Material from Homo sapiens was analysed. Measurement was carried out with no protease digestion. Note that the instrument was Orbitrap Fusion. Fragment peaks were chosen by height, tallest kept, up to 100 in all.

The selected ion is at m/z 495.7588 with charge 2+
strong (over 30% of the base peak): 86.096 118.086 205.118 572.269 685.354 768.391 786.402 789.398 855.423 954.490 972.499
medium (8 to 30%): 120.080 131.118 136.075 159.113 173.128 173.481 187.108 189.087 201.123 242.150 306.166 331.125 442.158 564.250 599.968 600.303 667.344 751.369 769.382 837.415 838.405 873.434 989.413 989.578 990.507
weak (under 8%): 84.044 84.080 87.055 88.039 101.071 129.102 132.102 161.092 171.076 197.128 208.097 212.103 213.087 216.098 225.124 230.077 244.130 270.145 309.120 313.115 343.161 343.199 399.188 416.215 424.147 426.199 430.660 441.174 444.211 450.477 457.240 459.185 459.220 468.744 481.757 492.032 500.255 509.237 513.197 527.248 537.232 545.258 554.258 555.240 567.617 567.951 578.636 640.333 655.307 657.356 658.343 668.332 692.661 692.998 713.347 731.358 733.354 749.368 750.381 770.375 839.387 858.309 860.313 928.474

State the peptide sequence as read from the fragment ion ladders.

The precursor's neutral mass is 989.503 Da, given m/z 495.7588 and charge 2+.

y series from the C-terminal end, starting value H2O + H+ (19.018):
y1 118.086: +99.068 = V
y2 205.118: +87.032 = S
y3 306.166: +101.048 = T
y(n) 749.368: +443.202 = a gap (residues unknown)
Subtract the last y ion from the whole peptide (MH+): 241.14 = a mass that would fit L/I + Q

b ions, from the N-terminus, starting at a proton (1.007):
b2 242.150: +241.143 = a mass that would fit L/I + Q
b3 343.199: +101.049 = T
b4 457.240: +114.041 = N
b5 572.269: +115.029 = D
b6 685.354: +113.085 = L/I
b7 786.402: +101.048 = T
b8 873.434: +87.032 = S
From the final b ion to the whole peptide (MH+ minus water): 99.07 = V

These steps get as far as [241.143]TNDLTSV, leaving the gaps open. L is written for L/I.

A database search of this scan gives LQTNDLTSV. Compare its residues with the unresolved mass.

The gap of 241.143 is LQ, calculated 241.143.
Calculated mass 989.503 Da; observed 989.503 Da.

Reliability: 99%
Fragment assignments: y2+ 205.118; Imm-L/I 86.096; b8-H2O+ 855.423; b7+ 786.402; y1+ 118.086; b7-H2O+ 768.391; b5+ 572.269; b6+ 685.354; precursor+ 990.507; b2+ 242.150; b8+ 873.434; int TND 331.125; y3+ 306.166; b7-NH3+ 769.382; int TS 189.087; b6-H2O+ 667.344; y2-H2O+ 187.108; b5-H2O+ 554.258; int TS-CO 161.092; b2-NH3+ 225.124; b6-NH3+ 668.332; Imm-Q-NH3 84.044; int TNDL 444.211; int TN 216.098; int ND 230.077; int TS-H2O 171.076; b3+ 343.199; int TND-H2O 313.115; Imm-Q 101.071; int QTND 459.185; int NDL 343.161; b5-NH3+ 555.240; Imm-D 88.039; y7+ 749.368; Imm-N 87.055; b4+ 457.240; a6+ 657.356; y7-H2O+ 731.358